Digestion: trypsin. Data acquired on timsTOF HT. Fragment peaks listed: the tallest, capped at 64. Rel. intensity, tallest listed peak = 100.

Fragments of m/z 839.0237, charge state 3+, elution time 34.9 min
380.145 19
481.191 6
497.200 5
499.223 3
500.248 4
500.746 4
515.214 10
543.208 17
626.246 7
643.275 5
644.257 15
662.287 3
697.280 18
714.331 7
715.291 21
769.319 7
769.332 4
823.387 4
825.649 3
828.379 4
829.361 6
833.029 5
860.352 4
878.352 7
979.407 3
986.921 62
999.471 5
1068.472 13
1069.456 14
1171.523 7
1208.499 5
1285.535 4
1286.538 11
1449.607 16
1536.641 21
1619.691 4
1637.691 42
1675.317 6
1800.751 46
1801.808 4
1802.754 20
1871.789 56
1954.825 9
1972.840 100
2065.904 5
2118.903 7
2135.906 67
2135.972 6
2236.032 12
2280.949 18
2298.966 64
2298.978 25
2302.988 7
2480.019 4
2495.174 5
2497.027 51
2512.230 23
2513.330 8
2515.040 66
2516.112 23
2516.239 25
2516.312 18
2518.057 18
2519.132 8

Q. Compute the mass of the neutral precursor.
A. It comes to 2514.049 Da, via (m/z − 1.00728) × 3.

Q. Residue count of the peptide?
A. 22 residues in total.

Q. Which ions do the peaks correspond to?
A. y6 at 714.331 | y7 at 829.361 | y9 at 999.471 | y11 at 1171.523 | y12 at 1286.538 | y13 at 1449.607 | y14 at 1536.641 | y15 at 1637.691 | y16 at 1800.751 | y17 at 1871.789 | y18 at 1972.840 | y18^2 at 986.921 | y19 at 2135.906 | y20 at 2298.966 | b3 at 380.145 | b4 at 543.208 | b5 at 644.257 | b6 at 715.291 | b7 at 878.352 | b8 at 979.407 | y15-18 at 1619.691 | y18-18 at 1954.825 | y20-18 at 2280.949 | b5-18 at 626.246 | b6-18 at 697.280 | b7-18 at 860.352 | a4 at 515.214 | p at 2515.040 | YYTA internal at 499.223

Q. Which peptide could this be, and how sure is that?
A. {"TDYYTAYTSYDGDGIDC(+57.02)HVNGK": 0.99}

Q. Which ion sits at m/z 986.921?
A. The ion y18^2 gives the peak at m/z 986.921; it corresponds to the last 18 residues (TAYTSYDGDGIDCHVNGK), charge 2+.

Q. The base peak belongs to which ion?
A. The peak at m/z 1972.840 belongs to y18, i.e. the last 18 residues (TAYTSYDGDGIDCHVNGK), charge 1+.

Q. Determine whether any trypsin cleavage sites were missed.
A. It has none.

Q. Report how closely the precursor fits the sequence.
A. Calculation gives m/z 839.0167, hence an error of +8.4 ppm.